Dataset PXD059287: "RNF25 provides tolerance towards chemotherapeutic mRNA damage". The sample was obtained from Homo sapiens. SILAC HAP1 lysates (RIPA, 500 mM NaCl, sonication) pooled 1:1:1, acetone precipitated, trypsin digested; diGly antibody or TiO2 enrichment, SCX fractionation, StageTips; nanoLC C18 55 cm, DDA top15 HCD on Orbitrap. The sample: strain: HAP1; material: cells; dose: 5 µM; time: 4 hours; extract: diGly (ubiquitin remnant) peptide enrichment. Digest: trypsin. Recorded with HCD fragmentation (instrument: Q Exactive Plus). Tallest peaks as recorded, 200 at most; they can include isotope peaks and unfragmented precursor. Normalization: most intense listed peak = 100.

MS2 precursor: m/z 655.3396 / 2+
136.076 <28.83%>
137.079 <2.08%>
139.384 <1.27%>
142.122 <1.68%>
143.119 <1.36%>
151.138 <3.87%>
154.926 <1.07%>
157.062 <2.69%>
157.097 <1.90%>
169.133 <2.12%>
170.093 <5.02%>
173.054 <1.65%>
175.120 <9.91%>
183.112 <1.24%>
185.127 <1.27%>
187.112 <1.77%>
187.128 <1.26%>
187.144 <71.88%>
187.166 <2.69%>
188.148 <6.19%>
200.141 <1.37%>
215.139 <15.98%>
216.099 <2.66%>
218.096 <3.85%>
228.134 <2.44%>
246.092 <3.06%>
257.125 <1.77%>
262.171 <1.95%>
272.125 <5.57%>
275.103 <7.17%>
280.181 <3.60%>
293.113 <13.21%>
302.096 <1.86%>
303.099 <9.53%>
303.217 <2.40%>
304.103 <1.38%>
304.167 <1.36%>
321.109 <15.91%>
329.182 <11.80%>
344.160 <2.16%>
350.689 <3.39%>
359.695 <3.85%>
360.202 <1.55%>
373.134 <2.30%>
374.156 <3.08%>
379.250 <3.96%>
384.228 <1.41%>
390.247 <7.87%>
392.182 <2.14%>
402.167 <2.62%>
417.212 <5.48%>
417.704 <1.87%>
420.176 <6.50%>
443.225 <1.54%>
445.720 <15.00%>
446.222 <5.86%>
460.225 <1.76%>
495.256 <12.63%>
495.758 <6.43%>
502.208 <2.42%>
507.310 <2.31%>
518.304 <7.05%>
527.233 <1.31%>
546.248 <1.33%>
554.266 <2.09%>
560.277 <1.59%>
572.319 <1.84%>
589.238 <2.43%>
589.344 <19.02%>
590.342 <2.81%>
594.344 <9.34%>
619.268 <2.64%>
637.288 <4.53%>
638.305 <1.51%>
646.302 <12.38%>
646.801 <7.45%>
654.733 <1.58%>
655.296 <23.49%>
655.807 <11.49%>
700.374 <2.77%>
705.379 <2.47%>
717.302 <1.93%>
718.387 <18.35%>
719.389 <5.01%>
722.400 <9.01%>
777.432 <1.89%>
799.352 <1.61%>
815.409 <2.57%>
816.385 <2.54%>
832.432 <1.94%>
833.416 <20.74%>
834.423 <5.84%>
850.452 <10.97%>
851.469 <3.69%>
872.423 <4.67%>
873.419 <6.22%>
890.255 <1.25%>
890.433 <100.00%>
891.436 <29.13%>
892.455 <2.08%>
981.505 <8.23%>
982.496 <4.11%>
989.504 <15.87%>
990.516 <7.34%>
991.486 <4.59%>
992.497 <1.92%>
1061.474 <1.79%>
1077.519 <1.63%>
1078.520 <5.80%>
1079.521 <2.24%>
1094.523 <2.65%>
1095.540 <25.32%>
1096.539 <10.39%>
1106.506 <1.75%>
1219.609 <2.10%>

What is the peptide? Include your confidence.
* TINMQQSQVEK[+4.0251] (99%)

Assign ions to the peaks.
151.14 y1 +K[+4.0251], 280.18 y2 +E, 379.25 y3 +V, 507.31 y4 +Q, 594.34 y5 +S, 722.40 y6 +Q, 850.45 y7 +Q, 981.51 y8 +M, 1095.54 y9 +N, 215.14 b2 +TI, 329.18 b3 +N, 460.23 b4 +M, 262.17 y2-H2O, 705.38 y6-NH3, 1077.52 y9-H2O, 1078.52 y9-NH3, 187.14 a2, 443.23 int. QSQV, 502.21 int. NMQQ, 188.15 a2 iso1, 1079.52 y9-NH3 iso1, 1096.54 y9 iso1

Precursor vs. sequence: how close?
Error in ppm: +0.1 (calculated m/z 655.3396).